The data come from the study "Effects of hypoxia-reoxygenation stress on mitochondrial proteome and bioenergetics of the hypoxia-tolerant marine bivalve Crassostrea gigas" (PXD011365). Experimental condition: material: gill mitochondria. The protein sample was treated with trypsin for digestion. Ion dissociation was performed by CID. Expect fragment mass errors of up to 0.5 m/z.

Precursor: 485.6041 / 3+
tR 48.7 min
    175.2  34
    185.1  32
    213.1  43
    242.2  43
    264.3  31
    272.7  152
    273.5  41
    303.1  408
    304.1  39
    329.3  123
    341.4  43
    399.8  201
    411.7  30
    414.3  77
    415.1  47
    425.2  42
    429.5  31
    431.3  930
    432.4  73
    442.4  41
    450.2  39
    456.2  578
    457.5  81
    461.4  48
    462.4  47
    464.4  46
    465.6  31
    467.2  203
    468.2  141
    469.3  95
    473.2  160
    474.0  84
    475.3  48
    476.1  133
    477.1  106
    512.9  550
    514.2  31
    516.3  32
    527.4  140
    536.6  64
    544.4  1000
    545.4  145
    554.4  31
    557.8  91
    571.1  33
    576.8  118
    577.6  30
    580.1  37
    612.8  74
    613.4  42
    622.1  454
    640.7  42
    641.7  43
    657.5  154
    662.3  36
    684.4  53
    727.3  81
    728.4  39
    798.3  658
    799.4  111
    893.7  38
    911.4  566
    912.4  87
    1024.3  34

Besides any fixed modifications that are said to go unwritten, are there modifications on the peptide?
Negative.

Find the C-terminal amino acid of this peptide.
R, arginine.

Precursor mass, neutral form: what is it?
1453.790 Da, calculated as (m/z − 1.00728) × 3.

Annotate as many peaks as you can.
- 175.2: y1 +R
- 303.1: y2 +Q
- 431.3: y3 +Q
- 544.4: y4 +L
- 272.7: y4++
- 657.5: y5 +I
- 329.3: y5++
- 429.5: y7++ +EA
- 557.8: y10++ +GAE
- 622.1: y11++ +Q
- 213.1: b2 +VL
- 341.4: b3 +Q
- 727.3: b7
- 798.3: b8 +A
- 399.8: b8++
- 911.4: b9 +I
- 456.2: b9++
- 512.9: b10++ +L
- 576.8: b11++ +Q
- 414.3: y3-NH3
- 527.4: y4-NH3
- 432.4: y3 M+1
- 545.4: y4 M+1
- 799.4: b8 M+1
- 912.4: b9 M+1

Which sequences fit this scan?
#1 VLQGAEEAILQQR - very strong, 99%